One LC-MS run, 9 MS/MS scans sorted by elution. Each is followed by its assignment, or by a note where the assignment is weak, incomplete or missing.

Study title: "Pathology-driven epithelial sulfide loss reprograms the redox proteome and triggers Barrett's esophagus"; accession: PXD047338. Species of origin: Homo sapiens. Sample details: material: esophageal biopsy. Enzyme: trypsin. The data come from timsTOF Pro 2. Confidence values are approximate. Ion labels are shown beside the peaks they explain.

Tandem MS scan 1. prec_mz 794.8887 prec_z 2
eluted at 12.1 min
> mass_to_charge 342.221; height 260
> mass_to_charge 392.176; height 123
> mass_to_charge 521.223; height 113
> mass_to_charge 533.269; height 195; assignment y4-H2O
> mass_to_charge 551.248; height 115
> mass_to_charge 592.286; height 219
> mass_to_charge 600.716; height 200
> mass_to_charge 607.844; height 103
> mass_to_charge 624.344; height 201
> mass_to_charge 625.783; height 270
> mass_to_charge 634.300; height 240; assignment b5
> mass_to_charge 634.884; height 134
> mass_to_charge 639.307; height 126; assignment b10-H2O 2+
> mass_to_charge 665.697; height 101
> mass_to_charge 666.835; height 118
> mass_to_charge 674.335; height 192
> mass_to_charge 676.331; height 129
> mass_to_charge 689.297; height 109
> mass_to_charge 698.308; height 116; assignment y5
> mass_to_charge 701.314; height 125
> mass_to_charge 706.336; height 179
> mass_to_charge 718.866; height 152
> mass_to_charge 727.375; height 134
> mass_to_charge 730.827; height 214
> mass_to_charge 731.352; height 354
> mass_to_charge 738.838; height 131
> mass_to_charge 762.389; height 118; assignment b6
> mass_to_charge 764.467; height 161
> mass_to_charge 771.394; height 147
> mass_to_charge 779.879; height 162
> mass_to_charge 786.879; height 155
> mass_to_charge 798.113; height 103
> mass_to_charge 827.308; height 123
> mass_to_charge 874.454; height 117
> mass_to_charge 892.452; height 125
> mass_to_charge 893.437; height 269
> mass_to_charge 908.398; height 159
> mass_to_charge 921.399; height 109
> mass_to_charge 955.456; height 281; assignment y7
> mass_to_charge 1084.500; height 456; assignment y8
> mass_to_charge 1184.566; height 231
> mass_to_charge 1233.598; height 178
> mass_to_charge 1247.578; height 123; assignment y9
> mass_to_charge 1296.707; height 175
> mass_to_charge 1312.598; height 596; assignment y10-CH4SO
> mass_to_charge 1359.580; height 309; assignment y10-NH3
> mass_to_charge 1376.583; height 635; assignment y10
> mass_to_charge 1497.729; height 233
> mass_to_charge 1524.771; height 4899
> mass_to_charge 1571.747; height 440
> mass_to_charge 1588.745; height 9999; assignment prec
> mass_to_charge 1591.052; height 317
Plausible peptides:
- IVEYEKEM(ox)EKM(ox)K, probability 0.90
Molecular formula: C68H113N15O24S2 | Taxon: Homo sapiens | Stretches of unproven order: I1-V2, M8-K12

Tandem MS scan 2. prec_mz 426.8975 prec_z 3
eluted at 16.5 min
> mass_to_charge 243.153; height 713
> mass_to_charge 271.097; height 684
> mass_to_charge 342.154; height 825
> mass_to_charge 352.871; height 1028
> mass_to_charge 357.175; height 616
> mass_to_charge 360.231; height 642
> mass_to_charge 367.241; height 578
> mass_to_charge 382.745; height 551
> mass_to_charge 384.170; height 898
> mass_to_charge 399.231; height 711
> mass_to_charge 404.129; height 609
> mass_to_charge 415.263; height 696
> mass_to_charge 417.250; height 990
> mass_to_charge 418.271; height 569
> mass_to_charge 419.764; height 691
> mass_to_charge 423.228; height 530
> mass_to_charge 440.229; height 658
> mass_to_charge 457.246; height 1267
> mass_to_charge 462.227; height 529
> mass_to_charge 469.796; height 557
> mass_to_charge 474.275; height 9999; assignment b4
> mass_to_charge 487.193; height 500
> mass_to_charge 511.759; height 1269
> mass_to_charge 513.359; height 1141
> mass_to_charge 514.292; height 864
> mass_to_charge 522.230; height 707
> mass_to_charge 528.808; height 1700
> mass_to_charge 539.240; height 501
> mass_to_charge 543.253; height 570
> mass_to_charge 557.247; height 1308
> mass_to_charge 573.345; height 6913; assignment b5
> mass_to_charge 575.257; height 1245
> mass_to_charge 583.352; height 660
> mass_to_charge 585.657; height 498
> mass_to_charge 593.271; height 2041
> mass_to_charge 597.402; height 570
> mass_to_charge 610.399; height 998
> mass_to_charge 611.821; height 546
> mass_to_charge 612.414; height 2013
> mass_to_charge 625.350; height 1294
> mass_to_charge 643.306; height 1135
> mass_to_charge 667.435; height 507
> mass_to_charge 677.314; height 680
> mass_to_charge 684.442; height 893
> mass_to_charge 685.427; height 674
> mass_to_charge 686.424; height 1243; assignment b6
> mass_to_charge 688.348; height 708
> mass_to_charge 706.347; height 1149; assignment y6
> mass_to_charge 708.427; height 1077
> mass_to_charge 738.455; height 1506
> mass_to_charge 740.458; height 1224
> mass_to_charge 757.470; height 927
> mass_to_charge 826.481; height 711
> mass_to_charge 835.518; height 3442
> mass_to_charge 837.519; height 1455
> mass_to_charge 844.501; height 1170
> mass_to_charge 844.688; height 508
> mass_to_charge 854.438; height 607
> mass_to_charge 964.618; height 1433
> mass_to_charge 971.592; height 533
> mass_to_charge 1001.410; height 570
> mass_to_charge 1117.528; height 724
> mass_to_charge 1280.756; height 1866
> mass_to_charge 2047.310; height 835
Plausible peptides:
- FVRAVLSEDSR, probability 0.70
- anything else, probability 0.30

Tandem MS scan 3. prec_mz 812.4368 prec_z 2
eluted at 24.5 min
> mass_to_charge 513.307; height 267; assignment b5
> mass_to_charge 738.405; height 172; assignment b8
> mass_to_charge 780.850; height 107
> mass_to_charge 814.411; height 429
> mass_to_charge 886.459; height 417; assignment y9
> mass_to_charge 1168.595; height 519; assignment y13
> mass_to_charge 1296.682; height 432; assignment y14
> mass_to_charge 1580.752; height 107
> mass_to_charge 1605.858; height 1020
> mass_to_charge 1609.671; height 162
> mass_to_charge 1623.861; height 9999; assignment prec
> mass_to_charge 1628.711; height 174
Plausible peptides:
- EVVKGPGAPAASSPTQK, probability 0.90
Molecular formula: C70H118N20O24 | Taxon: Homo sapiens | Stretches of unproven order: E1-V3, P6-A8, P9-K17

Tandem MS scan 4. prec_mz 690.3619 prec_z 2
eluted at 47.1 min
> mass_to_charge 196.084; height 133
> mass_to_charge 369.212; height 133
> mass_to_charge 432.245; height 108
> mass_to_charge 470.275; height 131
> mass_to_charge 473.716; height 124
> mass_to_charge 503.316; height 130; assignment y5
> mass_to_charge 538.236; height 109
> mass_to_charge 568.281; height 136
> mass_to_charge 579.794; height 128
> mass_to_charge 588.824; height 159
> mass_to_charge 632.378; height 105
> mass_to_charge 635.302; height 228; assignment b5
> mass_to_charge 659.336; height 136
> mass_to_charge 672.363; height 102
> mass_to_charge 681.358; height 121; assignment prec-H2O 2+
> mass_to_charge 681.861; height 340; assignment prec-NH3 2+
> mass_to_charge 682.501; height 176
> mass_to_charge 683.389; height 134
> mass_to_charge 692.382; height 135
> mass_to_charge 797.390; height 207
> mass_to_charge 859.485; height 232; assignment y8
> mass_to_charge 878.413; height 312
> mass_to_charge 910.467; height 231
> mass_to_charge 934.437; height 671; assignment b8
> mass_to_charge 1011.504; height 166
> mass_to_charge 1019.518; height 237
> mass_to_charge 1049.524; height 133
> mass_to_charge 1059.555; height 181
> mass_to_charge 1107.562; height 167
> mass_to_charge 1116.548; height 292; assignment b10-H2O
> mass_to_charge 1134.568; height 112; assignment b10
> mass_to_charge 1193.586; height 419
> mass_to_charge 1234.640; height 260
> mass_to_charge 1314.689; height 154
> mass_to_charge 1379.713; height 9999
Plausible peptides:
- RSNYNLEGISVK, probability 0.90
Molecular formula: C59H98N18O20 | Taxon: Homo sapiens | Stretches of unproven order: R1-Y4, L6-E7, I9-S10, V11-K12

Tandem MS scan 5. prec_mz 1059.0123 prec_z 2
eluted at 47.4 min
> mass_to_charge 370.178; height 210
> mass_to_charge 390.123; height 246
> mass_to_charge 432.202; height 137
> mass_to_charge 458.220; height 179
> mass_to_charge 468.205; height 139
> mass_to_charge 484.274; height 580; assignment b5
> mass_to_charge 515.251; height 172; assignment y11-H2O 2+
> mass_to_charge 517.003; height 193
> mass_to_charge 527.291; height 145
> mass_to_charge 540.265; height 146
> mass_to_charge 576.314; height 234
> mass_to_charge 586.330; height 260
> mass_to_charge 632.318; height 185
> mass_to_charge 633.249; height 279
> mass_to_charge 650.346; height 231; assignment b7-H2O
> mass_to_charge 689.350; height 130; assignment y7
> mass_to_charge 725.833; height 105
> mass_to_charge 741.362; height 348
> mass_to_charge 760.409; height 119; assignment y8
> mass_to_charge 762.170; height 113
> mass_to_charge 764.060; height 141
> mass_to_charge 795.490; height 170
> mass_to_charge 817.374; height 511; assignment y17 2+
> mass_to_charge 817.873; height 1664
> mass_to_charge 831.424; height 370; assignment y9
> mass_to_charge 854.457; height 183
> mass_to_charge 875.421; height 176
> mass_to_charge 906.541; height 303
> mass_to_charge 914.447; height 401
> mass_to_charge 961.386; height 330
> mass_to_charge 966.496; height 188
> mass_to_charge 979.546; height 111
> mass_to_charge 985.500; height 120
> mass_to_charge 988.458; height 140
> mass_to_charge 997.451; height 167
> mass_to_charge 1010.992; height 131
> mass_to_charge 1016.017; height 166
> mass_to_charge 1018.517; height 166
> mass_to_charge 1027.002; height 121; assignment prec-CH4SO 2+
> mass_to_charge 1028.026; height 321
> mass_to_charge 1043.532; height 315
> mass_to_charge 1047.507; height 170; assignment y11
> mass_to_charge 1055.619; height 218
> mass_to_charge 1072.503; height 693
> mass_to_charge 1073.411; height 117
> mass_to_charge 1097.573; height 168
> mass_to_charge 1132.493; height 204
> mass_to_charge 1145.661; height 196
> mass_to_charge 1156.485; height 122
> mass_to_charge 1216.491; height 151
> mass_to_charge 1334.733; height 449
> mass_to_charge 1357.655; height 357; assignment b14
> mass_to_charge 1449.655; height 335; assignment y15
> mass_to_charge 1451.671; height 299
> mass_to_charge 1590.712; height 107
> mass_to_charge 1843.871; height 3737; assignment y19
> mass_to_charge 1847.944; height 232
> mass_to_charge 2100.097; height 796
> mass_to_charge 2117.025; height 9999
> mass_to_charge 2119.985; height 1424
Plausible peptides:
- VSSPLPSPSAM(ox)TDAANSQAAAK, probability 0.90
Molecular formula: C87H145N25O34S | Taxon: Homo sapiens | Stretches of unproven order: V1-S3, P4-L5, P6-S7, P8-M11, T12-D13, N16-K22

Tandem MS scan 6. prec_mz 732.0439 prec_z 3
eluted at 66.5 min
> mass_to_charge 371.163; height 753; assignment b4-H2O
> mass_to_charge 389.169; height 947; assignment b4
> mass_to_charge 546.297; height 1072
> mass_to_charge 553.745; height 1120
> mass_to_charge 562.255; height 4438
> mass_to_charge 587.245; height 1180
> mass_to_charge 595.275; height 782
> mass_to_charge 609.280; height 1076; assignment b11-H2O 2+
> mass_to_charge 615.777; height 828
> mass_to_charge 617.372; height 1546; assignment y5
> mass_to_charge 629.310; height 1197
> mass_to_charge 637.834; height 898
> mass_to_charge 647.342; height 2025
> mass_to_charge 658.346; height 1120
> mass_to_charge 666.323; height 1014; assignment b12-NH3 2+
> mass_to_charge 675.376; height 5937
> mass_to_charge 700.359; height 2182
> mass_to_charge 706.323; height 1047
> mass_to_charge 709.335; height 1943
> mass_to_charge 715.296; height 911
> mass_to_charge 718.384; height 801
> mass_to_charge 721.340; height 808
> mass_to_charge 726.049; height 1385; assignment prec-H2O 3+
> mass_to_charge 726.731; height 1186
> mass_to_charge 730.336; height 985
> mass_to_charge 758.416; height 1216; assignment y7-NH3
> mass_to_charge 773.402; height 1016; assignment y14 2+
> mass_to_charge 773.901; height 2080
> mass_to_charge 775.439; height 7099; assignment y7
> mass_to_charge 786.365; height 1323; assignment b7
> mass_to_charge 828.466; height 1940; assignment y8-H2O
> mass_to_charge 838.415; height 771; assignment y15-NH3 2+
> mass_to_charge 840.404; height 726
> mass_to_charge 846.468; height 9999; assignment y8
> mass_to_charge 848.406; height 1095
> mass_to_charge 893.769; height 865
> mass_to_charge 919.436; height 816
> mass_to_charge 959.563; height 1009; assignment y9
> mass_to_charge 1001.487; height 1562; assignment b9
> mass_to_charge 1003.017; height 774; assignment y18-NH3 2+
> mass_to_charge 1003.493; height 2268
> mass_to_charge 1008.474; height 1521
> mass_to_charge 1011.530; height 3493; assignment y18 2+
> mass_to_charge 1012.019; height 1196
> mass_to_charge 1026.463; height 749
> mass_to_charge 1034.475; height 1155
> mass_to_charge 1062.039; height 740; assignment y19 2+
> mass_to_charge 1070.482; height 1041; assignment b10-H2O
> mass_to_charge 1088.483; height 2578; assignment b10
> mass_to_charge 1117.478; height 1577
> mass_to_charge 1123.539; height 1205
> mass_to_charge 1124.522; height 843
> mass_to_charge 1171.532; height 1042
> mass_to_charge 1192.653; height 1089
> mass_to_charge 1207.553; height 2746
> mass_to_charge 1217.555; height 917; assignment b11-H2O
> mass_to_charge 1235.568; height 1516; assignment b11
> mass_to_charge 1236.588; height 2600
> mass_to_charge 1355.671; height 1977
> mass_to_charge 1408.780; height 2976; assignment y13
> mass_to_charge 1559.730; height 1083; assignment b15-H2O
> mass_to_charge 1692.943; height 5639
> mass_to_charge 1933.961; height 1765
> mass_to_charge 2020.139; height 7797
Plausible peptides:
- ATSEIFHSQSFLATGSNLRK, probability 0.99
Molecular formula: C96H152N28O31 | Taxon: Homo sapiens | Stretches of unproven order: S3-E4, I5-F6, S8-Q9, T14-G15, S16-K20

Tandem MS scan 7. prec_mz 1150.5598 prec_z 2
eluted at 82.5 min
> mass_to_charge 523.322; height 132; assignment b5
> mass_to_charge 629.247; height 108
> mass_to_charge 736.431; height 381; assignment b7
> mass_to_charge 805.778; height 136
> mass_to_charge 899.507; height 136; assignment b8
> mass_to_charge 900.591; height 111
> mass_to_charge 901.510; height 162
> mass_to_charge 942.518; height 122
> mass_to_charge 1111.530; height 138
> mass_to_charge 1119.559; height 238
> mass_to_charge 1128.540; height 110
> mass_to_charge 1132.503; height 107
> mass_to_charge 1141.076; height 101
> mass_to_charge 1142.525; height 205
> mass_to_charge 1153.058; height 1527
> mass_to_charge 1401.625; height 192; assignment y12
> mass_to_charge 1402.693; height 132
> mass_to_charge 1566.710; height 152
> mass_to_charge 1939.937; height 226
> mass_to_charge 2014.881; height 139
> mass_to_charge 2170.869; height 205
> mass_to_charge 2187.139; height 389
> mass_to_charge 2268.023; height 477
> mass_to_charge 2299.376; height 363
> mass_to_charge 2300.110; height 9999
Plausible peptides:
- LPLQANVYPM(ox)TTM(ox)AYIQDAK, probability 0.60
- anything else, probability 0.40

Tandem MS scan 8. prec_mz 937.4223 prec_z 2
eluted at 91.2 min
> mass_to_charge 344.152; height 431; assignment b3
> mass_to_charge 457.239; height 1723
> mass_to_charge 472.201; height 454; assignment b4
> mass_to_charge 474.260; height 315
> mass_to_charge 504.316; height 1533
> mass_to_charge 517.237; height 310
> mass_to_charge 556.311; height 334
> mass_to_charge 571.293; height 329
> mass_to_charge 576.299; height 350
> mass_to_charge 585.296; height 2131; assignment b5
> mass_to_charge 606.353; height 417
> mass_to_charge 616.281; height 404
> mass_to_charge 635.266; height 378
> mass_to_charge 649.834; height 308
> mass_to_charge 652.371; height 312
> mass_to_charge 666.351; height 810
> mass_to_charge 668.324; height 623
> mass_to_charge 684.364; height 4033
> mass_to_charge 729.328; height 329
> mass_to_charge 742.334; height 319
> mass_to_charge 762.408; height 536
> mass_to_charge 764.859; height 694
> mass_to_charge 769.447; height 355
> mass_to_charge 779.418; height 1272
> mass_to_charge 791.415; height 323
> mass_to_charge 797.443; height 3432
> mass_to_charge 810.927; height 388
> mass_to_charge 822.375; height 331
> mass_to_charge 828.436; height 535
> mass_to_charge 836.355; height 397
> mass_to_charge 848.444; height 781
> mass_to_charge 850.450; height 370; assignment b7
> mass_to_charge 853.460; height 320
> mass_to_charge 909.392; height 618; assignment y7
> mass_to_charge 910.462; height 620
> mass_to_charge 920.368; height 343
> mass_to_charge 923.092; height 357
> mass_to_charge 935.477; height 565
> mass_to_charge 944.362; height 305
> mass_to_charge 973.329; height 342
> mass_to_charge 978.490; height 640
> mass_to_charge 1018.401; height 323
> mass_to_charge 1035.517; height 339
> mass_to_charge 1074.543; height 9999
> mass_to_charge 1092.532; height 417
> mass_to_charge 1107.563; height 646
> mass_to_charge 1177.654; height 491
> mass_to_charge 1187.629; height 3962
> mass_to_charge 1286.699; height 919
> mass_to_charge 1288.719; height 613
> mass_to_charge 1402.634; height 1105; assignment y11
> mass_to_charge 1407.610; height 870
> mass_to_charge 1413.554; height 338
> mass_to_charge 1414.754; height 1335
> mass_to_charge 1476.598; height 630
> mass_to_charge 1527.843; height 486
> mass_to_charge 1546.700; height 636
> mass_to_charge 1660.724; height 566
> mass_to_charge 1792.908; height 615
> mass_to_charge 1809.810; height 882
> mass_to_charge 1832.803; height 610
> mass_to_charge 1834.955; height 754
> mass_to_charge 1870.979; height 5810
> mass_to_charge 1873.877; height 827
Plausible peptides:
- EDVQLHKDVEEEM(ox)EK, probability 0.90
Molecular formula: C77H124N20O32S | Taxon: Homo sapiens | Stretches of unproven order: E1-V3, H6-K7, V9-K15

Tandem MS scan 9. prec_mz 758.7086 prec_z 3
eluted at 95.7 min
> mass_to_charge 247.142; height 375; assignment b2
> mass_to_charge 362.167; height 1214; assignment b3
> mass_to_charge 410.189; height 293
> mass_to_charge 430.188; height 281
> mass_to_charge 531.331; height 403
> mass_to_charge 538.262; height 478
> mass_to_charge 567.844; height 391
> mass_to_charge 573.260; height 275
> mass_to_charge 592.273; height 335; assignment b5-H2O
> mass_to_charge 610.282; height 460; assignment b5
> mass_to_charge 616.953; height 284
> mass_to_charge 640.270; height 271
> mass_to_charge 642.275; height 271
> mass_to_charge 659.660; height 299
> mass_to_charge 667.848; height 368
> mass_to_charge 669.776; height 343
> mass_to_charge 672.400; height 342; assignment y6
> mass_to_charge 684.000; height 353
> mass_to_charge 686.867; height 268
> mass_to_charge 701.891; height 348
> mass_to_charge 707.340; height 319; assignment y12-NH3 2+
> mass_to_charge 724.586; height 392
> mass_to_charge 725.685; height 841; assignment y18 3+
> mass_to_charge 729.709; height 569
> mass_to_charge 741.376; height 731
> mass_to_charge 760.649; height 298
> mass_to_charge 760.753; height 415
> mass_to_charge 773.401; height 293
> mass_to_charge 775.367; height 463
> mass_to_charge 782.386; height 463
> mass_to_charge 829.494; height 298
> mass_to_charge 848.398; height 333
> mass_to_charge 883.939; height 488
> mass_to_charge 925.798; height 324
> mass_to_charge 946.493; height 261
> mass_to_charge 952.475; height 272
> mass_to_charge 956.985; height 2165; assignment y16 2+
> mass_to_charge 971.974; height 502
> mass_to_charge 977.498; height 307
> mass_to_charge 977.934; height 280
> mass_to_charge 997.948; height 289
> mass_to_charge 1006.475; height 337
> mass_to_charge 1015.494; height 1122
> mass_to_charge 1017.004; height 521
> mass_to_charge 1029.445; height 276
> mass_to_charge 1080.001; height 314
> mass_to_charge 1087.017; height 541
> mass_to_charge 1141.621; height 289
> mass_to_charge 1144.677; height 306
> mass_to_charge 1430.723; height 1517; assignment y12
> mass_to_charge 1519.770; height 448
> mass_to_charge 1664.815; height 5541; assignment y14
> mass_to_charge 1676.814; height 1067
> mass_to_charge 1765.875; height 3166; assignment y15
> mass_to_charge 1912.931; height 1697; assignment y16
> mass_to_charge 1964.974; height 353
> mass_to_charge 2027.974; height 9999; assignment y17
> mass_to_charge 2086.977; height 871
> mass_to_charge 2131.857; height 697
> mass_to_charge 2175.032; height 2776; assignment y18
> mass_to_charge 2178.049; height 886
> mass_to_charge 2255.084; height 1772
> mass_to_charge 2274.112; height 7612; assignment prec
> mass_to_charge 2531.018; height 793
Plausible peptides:
- VFDFTFSPEEM(ox)KQLNALNK, probability 0.90
Molecular formula: C103H156N24O32S | Taxon: Homo sapiens | Stretches of unproven order: F6-S7, P8-Q13, L14-K19